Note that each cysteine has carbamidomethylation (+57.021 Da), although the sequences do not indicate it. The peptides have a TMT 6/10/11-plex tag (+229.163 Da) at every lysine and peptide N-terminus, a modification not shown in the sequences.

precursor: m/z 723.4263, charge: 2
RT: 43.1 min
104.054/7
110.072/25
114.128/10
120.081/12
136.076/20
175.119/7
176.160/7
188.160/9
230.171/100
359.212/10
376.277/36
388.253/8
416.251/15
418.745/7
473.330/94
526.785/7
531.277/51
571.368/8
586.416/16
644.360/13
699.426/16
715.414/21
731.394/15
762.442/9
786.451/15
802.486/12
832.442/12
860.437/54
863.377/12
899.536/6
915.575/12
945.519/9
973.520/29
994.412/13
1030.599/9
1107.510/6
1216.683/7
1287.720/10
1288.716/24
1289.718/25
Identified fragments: 230.171 tag ion, 376.277 y1, 388.253 a1, 416.251 b1, 473.330 y2, 531.277 b2, 586.416 y3, 644.360 b3, 731.394 b4, 802.486 y5, 832.442 a5, 860.437 b5, 915.575 y6, 973.520 b6, 1030.599 y7
Top hit: WDLSELPK
Probability correct: 99%
Other possibilities: -
Modified residues: only the fixed ones | Formula: C62[13C]8H110N12[15N]2O18 | Theoretical neutral mass: 1444.8332 Da | Mass error: +3.4 ppm | Share of listed intensity explained: 61% | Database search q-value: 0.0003 | From protein: Probable ATP-dependent RNA helicase DDX17 (DDX17, Q92841) | Species: Homo sapiens

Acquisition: The sample derives from Homo sapiens. Enzymatic digestion was performed using trypsin. Fragmentation by HCD; spectra measured on Q Exactive.